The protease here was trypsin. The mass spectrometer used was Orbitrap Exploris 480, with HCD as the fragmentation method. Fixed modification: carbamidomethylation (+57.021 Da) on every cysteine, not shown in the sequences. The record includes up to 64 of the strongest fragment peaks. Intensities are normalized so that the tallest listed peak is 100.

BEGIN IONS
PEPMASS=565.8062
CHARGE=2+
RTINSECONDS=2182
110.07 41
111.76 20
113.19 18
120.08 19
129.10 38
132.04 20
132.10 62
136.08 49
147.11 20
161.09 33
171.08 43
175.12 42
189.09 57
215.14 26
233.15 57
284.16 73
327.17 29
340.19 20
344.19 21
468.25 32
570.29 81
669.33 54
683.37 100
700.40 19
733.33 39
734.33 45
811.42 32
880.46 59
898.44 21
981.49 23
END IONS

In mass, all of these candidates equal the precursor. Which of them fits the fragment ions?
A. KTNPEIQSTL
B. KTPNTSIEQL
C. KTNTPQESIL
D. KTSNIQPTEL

Option A: KTNPEIQSTL.

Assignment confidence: 0.99
Interpreted peaks:
132.10 y1 +L
233.15 y2 +T
344.19 b3 +KTN
570.29 b5 +PE
683.37 b6 +I
811.42 b7 +Q
215.14 y2-H2O
327.17 b3-NH3
880.46 b8-H2O
981.49 b9-H2O
161.09 int. ST-CO
171.08 int. ST-H2O
189.09 int. ST
468.25 int. PEIQ